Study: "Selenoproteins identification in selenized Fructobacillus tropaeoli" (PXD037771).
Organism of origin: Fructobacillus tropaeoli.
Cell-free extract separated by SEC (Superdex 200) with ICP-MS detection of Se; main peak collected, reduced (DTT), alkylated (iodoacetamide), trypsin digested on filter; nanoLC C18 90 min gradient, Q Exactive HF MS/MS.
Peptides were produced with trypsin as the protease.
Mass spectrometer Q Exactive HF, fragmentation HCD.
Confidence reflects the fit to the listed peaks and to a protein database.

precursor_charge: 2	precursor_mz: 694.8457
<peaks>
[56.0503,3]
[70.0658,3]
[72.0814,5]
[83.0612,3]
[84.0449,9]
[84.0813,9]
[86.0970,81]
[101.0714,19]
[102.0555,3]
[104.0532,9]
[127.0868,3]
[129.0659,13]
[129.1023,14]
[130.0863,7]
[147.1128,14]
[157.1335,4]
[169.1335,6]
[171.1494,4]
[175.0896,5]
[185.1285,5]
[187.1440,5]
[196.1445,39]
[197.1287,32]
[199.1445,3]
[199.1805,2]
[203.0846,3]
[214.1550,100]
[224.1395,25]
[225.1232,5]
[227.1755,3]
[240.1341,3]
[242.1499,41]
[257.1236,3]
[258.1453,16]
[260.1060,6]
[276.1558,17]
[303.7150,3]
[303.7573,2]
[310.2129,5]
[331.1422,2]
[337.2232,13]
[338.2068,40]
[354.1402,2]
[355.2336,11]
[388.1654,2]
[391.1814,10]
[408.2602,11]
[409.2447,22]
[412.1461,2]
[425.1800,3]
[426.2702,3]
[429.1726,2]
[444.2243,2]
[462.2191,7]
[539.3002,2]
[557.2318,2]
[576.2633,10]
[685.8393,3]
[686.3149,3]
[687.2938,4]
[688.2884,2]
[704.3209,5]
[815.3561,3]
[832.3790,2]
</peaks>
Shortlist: {"QILAMQQNADEK": "99%"}
PTMs: none
Elemental formula: C57H97N17O21S
Calculated mass: 1387.6766 Da
Precursor error: +0.2 ppm
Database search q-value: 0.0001
Precursor neutral mass: 1387.677 Da
Order not fixed by the main ion series: Q1-I2
Labelled peaks: imm. E-H2O (84.0449) | imm. K-NH3 (84.0813) | imm. L/I (86.0970) | a1 (101.0714) | imm. E (102.0555) | imm. M (104.0532) | y1-H2O (129.1023) | y1-NH3 (130.0863) | y1 (147.1128) | internal LA-CO (157.1335) | internal AM-CO (175.0896) | internal LA (185.1285) | internal IL-CO (199.1805) | internal AM (203.0846) | a2 (214.1550) | b2-H2O (224.1395) | b2-NH3 (225.1232) | internal IL (227.1755) | b2 (242.1499) | internal QQ (257.1236) | y2-H2O (258.1453) | internal MQ (260.1060) | y2 (276.1558) | internal AMQ (331.1422) | b3-H2O (337.2232) | b3-NH3 (338.2068) | b3 (355.2336) | internal MQQ (388.1654) | y3 (391.1814) | b4-H2O (408.2602) | b4-NH3 (409.2447) | b4 (426.2702) | internal QNAD (429.1726) | internal LAMQ (444.2243) | y4 (462.2191) | b5-H2O (539.3002) | y5 (576.2633) | precursor-H2O²⁺ (685.8393) | y6-H2O (686.3149) | y6-NH3 (687.2938) | y6 (704.3209) | y7-NH3 (815.3561) | y7 (832.3790)